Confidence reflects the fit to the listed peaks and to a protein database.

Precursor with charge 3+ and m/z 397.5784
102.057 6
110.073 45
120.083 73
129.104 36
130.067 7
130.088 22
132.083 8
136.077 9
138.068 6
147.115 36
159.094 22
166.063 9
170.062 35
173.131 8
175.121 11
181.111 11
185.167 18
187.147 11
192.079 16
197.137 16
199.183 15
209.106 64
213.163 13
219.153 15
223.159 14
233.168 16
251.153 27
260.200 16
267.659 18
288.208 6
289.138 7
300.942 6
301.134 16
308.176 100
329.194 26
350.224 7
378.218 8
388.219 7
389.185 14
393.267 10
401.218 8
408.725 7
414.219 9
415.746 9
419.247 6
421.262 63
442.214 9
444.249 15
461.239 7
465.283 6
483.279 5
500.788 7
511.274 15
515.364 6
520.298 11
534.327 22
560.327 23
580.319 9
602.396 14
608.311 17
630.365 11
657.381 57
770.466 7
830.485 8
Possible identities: {"AHVILPYHIK": "firm"}
Modifications: none; Calculated mass: 1189.6972 Da; Share of listed intensity explained: 55%; Taxon: Carnobacterium maltaromaticum
Fragment ions: 147.12 [y_1] | 260.20 [y_2] | 560.33 [y_4] | 657.38 [y_5] | 329.19 [y_5^2+] | 770.47 [y_6] | 209.11 [b_2] | 308.18 [b_3] | 421.26 [b_4] | 129.10 [y_1-H2O] | 130.09 [y_1-NH3] | 181.11 [a_2] | 393.27 [a_4] | 185.17 [int VI-CO] | 213.16 [int VI] | 223.16 [int HI-CO] | 251.15 [int HI] | 301.13 [int YH] | 350.22 [int HVI] | 414.22 [int YHI] | 511.27 [int LPYH] | 110.07 [imm. H] | 136.08 [imm. Y]

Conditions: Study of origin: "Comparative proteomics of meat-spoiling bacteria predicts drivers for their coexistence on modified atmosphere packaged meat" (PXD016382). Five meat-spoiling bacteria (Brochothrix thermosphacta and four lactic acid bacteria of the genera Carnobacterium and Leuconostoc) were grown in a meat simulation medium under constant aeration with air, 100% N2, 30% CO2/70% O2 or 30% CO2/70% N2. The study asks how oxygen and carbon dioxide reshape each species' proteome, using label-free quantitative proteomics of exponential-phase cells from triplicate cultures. Recorded for this sample: material: bacterial cells; medium: meat simulation medium; time: exponential growth phase. Protein digestion was performed with trypsin. Instrument = Q Exactive HF-X; fragmentation = HCD.